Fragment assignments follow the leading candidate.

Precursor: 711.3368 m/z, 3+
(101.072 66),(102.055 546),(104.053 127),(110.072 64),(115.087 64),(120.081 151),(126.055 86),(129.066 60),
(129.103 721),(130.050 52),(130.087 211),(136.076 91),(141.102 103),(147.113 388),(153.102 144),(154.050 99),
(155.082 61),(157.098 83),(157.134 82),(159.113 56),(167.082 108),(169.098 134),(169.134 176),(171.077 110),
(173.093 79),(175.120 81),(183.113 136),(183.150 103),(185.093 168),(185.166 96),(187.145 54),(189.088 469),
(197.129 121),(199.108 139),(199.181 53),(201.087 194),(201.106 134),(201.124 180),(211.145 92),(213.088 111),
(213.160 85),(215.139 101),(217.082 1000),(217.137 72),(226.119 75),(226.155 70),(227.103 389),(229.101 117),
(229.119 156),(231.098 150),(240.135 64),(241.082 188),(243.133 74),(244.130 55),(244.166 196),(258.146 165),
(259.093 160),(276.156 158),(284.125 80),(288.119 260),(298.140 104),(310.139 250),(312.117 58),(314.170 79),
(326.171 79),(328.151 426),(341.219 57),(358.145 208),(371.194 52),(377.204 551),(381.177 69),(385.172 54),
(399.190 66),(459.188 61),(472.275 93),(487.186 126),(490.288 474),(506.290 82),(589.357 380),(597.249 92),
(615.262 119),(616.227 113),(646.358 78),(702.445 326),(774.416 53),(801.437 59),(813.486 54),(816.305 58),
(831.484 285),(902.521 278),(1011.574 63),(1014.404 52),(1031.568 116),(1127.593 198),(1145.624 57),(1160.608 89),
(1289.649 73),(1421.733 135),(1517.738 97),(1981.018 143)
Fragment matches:
147.113  y(1) +K
276.156  y(2) +E
377.204  y(3) +T
490.288  y(4) +L
589.357  y(5) +V
702.445  y(6) +L
831.484  y(7) +E
902.521  y(8) +A
1031.568  y(9) +E
1160.608  y(10) +E
1289.649  y(11) +E
1517.738  y(13) +PM
217.082  b(2) +SE
288.119  b(3) +A
385.172  b(4) +P
615.262  b(6) +ET
129.103  y(1)-H2O
130.087  y(1)-NH3
258.146  y(2)-H2O
472.275  y(4)-H2O
597.249  b(6)-H2O
189.088  a(2)
298.140  internal EAP
310.139  internal PET-H2O
314.170  internal AEL
328.151  internal PET
358.145  internal PME
399.190  internal APET
459.188  internal ETPM
487.186  internal PMEE
616.227  internal PMEEE
102.055  E immonium
104.053  M immonium
Matches:
#1 SEAPETPMEEEAELVLTEK: 0.99
Mods: none
Formula: C90H146N20O37S
Error: +0.3 ppm
Explained intensity: 55%
Bond coverage: 15 of 18
Neutral mass: 2130.989 Da

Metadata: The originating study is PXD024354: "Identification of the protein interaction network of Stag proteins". Species: Homo sapiens. Sample details: strain: HCT116 RAD21-mAID-mClover OsTIR1; material: chromatin-bound protein immunoprecipitate. Cleavage enzyme: trypsin. The instrument was Q Exactive. Charge deconvolution was applied to those fragments whose charge was readable.